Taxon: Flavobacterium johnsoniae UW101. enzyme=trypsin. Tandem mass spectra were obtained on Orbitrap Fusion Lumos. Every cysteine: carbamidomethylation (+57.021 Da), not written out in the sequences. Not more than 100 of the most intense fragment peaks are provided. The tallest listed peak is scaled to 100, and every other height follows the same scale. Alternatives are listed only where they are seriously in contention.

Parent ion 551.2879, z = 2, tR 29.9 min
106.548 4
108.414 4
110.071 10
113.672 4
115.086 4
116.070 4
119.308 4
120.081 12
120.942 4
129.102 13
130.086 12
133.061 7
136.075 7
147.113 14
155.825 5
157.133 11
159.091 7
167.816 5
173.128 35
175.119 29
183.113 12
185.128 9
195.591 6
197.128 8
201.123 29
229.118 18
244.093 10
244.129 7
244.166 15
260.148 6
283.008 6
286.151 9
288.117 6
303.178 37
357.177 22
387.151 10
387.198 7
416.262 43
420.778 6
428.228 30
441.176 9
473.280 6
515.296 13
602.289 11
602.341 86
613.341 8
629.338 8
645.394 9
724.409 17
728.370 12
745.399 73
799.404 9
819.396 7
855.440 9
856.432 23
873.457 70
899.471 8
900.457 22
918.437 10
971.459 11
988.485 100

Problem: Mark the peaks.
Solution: 175.119 [y1], 303.178 [y2], 416.262 [y3], 602.341 [y4], 745.399 [y5], 873.457 [y6], 988.485 [y7], 229.118 [b2], 357.177 [b3], 799.404 [b6], 286.151 [y2-NH3], 728.370 [y5-NH3], 855.440 [y6-H2O], 856.432 [y6-NH3], 428.228 [y6-H2O++], 971.459 [y7-NH3], 201.123 [a2], 244.093 [internal DQ], 387.151 [internal DQE(+14.02)], 159.091 [imm W]

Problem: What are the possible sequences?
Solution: IDQE(+14.02)WIQR
ID confidence: 90%

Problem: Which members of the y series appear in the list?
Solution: y1, y2, y3, y4, y5, y6 and y7.

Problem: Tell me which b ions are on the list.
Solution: b2, b3 and b6.

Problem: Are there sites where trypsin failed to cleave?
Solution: Missed sites: 0.

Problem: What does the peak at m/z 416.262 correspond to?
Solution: Assignment for m/z 416.262: y3, i.e. the last 3 residues (IQR), charge 1+.